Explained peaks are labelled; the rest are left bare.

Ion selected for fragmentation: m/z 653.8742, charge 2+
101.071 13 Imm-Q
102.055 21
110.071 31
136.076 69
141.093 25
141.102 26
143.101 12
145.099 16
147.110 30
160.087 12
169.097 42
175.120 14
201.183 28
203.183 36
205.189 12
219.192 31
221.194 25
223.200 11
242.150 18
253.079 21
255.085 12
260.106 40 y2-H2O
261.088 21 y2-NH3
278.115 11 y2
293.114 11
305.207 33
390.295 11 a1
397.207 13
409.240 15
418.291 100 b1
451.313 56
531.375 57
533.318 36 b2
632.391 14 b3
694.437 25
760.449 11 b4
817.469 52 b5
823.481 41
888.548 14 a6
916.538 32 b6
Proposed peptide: (+304.21)-IDVQGVIQM (high)
Mods: an iTRAQ 8-plex tag on the N-terminus
Monoisotopic mass: 1305.7269 Da
Error: +5.3 ppm
Intensity explained: 32%
Source protein: Myosin regulatory light chain 2 (C7M84_013542, B7SNI3)
Residues: 155-163
Observed mass: 1305.734 Da
Residues the ladder does not order: Q8-M9

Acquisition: The sample under study is from Penaeus vannamei. The sample: material: hepatopancreas; treatment: white spot syndrome virus infection; time: 12 h post infection. The proteins were cleaved with trypsin. Mass spectrometer used: Q Exactive HF.